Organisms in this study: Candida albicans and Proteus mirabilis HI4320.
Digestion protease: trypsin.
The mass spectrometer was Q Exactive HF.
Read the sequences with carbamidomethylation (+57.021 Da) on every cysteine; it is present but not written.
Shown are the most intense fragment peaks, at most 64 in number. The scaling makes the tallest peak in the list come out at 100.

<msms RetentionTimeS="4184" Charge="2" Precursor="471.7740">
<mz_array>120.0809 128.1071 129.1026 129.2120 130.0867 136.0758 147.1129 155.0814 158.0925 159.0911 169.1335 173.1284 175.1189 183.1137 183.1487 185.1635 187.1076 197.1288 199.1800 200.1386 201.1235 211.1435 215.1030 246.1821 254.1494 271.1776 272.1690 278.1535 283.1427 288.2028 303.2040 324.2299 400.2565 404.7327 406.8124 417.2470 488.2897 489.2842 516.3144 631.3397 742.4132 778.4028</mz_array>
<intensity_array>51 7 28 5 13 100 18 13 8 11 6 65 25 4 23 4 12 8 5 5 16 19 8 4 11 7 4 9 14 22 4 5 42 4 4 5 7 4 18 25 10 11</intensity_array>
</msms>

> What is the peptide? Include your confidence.
SIVGWPGVK
P(correct): 99%

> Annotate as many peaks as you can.
147.1129 y1+, 246.1821 y2+, 303.2040 y3+, 400.2565 y4+, 201.1235 b2+, 129.1026 y1-H2O+, 130.0867 y1-NH3+, 183.1137 b2-H2O+, 173.1284 a2+, 254.1494 int. PGV, 159.0911 Imm-W

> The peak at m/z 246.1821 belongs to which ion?
At m/z 246.1821: y2+, corresponding to the last 2 residues (VK), charge 1+.